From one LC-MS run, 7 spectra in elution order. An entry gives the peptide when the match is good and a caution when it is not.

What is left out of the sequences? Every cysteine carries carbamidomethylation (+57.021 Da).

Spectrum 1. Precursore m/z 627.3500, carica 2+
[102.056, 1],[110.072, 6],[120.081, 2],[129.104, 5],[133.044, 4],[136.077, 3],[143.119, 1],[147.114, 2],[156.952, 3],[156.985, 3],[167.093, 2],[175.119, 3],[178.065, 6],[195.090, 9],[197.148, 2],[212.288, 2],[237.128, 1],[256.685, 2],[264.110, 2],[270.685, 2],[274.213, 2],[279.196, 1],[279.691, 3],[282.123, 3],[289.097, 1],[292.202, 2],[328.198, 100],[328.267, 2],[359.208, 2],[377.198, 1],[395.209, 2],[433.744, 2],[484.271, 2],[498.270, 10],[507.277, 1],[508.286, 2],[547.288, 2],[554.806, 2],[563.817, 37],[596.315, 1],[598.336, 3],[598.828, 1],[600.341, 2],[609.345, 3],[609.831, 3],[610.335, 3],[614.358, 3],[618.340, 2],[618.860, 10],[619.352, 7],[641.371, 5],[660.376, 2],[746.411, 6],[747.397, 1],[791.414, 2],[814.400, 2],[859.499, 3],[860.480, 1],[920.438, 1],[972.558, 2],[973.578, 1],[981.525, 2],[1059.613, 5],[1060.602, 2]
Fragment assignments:
  110.072 immonium H
  136.077 immonium Y
  167.093 a2
  175.119 y1
  195.090 b2
  264.110 b3-H2O
  282.123 b3
  377.198 b4-H2O
  395.209 b4
  508.286 b5
  598.828 y10^2+
  609.345 y5
  618.340 prec-H2O^2+
  746.411 b7
  859.499 b8
  972.558 y8
  1059.613 y9
Proposed peptide: GHSLLHTLYGR
Probability: 0.90
Monoisotopic mass: 1252.6677 Da; Backbone bonds with an ion: 9 of 10; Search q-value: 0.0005; Source protein: Succinate dehydrogenase [ubiquinone] flavoprotein subunit, mitochondrial (SDHA, P31040); Species: Homo sapiens

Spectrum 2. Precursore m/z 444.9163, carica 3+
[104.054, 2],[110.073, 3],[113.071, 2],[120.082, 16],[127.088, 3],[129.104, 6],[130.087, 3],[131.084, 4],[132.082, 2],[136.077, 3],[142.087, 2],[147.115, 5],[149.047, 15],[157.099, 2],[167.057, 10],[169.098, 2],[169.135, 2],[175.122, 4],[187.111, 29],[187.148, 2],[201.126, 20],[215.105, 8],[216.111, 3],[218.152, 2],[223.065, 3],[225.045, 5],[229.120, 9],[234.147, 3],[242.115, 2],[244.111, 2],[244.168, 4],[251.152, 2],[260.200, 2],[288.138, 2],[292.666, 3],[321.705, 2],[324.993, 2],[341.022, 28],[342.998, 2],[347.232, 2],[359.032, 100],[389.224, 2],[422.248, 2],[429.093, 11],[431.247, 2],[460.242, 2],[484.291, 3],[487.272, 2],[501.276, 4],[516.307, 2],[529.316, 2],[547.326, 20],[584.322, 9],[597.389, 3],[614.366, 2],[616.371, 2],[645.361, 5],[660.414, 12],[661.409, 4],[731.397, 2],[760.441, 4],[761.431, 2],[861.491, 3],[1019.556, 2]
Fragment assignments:
  110.073 immonium H
  129.104 y1-H2O
  130.087 y1-NH3
  136.077 immonium Y
  147.115 y1
  187.111 a2
  215.105 b2
  234.147 y2
  347.232 y3
  422.248 y7-H2O^2+
  431.247 y7^2+
  484.291 y4
  501.276 y9-H2O^2+
  760.441 y6
  861.491 y7
  1019.556 y9
Proposed peptide: DVVGTTYLHLSK
Probability: 0.98
Monoisotopic mass: 1331.7085 Da; Backbone bonds with an ion: 8 of 11; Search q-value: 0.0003; Source protein: Myoferlin (MYOF, Q9NZM1); Species: Homo sapiens

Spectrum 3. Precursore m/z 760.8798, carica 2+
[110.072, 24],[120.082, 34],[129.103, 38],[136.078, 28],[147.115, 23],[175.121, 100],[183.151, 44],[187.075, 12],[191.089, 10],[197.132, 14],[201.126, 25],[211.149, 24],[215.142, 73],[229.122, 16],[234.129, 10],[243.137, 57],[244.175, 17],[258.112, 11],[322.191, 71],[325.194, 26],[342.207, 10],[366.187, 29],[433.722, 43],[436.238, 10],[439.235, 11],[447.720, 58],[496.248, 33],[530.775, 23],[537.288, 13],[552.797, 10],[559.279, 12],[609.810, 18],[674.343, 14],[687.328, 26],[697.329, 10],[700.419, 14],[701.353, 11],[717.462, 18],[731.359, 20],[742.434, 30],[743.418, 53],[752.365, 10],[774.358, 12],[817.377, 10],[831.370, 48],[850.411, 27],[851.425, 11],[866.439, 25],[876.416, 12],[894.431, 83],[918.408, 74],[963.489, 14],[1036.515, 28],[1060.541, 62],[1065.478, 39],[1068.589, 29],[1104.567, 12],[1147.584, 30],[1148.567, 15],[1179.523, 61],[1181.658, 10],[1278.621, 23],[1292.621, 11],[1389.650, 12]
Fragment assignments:
  129.103 y1-H2O
  136.078 immonium Y
  147.115 y1
  215.142 a2
  243.137 b2
  530.775 y9^2+
  559.279 y5
  752.365 prec-NH3^2+
  850.411 y7
  963.489 y8
  1060.541 y9
  1147.584 y10
  1278.621 y11
Proposed peptide: EIMSPLYQDEAPK
Probability: 0.99
Monoisotopic mass: 1519.7228 Da; Backbone bonds with an ion: 7 of 12; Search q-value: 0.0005; Source protein: pre-rRNA 2'-O-ribose RNA methyltransferase FTSJ3 (FTSJ3, Q8IY81); Species: Homo sapiens

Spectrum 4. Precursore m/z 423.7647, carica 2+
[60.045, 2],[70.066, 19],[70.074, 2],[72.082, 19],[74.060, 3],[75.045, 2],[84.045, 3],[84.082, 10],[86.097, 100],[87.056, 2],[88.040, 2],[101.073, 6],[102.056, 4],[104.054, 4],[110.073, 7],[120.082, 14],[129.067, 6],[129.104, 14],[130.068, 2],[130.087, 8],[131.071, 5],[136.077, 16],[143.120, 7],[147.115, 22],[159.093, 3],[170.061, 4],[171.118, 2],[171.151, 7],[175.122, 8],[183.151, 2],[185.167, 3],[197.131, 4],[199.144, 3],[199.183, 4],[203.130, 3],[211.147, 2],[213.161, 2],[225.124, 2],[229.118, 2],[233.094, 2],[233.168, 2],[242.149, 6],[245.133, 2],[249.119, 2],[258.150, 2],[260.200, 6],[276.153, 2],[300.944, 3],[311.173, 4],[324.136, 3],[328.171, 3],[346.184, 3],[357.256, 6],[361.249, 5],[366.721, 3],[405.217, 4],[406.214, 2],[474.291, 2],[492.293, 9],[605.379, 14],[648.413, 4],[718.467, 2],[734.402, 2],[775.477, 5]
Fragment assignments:
  74.060 immonium T
  84.082 immonium K-NH3
  86.097 immonium L/I
  101.073 a2
  104.054 immonium M
  129.067 b2
  129.104 y1-H2O
  130.087 y1-NH3
  147.115 y1
  242.149 b3
  245.133 LM internal
  260.200 y2
  328.171 LMT-H2O internal
  346.184 LMT internal
  361.249 y3
  492.293 y4
  605.379 y5
  718.467 y6
  775.477 y7
Proposed peptide: AGLLMTLK
Probability: 0.99
Monoisotopic mass: 845.5045 Da; Backbone bonds with an ion: 7 of 7; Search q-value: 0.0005; Source protein: Argininosuccinate lyase (ASL, P04424); Species: Homo sapiens

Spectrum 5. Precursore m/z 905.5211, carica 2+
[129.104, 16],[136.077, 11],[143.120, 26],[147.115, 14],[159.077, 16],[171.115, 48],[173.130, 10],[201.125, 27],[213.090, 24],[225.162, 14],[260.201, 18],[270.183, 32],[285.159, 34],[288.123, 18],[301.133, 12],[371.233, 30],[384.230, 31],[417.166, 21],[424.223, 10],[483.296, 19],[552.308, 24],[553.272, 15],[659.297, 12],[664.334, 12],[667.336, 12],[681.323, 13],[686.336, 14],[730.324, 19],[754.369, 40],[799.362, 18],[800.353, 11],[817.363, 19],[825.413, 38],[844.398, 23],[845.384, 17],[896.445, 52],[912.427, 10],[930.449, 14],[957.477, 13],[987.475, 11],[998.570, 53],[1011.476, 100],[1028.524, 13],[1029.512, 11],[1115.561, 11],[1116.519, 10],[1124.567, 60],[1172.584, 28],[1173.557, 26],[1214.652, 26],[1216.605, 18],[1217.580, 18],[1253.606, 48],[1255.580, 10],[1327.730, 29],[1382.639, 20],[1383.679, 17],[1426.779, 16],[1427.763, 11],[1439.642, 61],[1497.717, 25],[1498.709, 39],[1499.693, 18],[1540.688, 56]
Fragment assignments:
  129.104 a2
  285.159 b3
  384.230 b4
  483.296 b5
  998.570 y8
  1214.652 y10
  1327.730 y11
  1426.779 y12
Proposed peptide: GVQVVITDPEKLDQIR
Probability: 0.45

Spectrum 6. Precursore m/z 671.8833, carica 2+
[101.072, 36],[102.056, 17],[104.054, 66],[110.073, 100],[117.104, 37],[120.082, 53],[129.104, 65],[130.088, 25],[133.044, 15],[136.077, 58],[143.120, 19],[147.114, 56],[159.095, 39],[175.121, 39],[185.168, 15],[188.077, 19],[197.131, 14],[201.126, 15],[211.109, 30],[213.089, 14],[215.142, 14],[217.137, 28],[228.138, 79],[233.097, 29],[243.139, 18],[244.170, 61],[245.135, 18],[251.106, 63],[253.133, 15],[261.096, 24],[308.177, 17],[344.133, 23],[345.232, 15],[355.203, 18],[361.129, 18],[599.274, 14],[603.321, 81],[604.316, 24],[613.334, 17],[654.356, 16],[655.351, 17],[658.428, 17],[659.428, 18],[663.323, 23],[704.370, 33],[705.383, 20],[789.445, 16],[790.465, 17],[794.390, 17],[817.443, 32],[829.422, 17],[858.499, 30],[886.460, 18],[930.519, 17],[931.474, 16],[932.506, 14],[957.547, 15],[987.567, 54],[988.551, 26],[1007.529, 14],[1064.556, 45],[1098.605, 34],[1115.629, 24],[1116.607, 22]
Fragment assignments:
  101.072 immonium Q
  104.054 immonium M
  129.104 y1-H2O
  130.088 y1-NH3
  147.114 y1
  211.109 b2-NH3
  228.138 b2
  344.133 PDM internal
  603.321 y5
  613.334 y11-H2O^2+
  704.370 y6
  817.443 y7
  930.519 y8
  987.567 y9
  1098.605 y10-NH3
  1115.629 y10
Proposed peptide: VQQGLLTPDMLK
Probability: 0.99
Monoisotopic mass: 1341.7326 Da; Backbone bonds with an ion: 7 of 11; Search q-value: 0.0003; Source protein: ATP-dependent RNA helicase SUPV3L1, mitochondrial (SUPV3L1, Q8IYB8); Species: Homo sapiens

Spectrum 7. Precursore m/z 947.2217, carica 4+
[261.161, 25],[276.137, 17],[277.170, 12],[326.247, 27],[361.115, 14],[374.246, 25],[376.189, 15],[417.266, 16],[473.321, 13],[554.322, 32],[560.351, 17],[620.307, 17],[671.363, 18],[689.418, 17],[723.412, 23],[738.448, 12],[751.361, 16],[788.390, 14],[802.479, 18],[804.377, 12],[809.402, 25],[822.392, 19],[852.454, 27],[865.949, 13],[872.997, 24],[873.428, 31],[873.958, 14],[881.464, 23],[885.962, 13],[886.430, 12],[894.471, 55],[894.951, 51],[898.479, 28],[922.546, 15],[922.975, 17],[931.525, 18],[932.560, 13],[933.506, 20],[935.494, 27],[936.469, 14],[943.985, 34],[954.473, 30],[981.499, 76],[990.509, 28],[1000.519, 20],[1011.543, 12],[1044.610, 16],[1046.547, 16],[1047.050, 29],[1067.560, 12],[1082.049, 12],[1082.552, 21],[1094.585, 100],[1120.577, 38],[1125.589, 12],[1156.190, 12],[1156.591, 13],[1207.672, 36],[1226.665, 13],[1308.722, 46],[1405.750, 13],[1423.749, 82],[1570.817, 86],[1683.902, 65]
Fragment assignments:
  276.137 b2
  417.266 y3
  554.322 y4
  620.307 b6
  738.448 y6
  751.361 b7
  788.390 y20^3+
  804.377 b8-H2O
  809.402 y13^2+
  822.392 b8
  865.949 y14^2+
  881.464 y7-NH3
  894.471 y15^2+
  898.479 y7
  935.494 y16-NH3^2+
  943.985 y16^2+
  1000.519 y17^2+
  1011.543 y8
  1082.049 y18^2+
  1082.552 y18^2+ 13C
  1125.589 y9
  1226.665 y10
Proposed peptide: FQSSAVMALQEACEAYLVGLFEDTNLCAIHAK[+43.0058]R
Probability: 0.35

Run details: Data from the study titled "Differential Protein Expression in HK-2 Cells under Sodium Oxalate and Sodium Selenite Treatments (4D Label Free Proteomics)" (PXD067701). Organism of origin: Homo sapiens. Experimental condition: strain: HK-2; material: cells. Proteolysis: trypsin. MS2 spectra: HCD, acquired on Q Exactive.